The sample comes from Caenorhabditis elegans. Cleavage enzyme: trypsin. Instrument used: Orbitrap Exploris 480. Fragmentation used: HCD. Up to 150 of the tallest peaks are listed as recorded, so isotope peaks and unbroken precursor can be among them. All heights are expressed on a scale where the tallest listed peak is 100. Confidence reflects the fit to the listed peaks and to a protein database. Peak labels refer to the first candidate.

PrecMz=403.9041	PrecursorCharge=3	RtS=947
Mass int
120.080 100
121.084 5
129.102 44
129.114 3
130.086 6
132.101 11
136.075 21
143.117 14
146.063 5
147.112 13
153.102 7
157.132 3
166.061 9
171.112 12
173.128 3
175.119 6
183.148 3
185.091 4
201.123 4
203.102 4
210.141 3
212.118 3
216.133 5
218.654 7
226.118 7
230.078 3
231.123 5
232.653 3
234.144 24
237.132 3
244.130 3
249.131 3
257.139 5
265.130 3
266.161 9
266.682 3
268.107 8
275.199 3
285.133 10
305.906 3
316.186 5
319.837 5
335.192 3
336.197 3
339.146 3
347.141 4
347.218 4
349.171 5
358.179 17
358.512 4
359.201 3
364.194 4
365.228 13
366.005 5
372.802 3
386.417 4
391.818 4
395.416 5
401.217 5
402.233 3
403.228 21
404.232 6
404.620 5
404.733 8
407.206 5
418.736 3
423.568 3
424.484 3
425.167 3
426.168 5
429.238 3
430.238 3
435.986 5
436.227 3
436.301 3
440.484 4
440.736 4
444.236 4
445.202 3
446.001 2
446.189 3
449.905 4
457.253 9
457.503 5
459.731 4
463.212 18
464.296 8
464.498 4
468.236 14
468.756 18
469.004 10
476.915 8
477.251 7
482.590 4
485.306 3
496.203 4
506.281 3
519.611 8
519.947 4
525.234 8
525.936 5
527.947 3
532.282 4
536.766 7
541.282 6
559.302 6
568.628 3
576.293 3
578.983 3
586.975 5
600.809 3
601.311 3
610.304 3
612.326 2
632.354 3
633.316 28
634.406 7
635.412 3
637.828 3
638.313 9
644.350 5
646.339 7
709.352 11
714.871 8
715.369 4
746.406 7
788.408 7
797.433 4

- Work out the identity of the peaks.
  147.112: y1 +K
234.144: y2 +S
349.171: y3 +D
463.212: y4 +N
576.293: y5 +I
633.316: y6 +G
746.406: y7 +L
266.161: b2 +KH
365.228: b3 +V
464.296: b4 +V
232.653: b4 2+
634.406: b6 +LG
129.102: y1-H2O
130.086: y1-NH3
216.133: y2-H2O
445.202: y4-H2O
446.189: y4-NH3
249.131: b2-NH3
347.218: b3-H2O
436.301: a4
635.412: b6 isotope

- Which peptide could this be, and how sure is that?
  1. KHVVLGINDSK 99%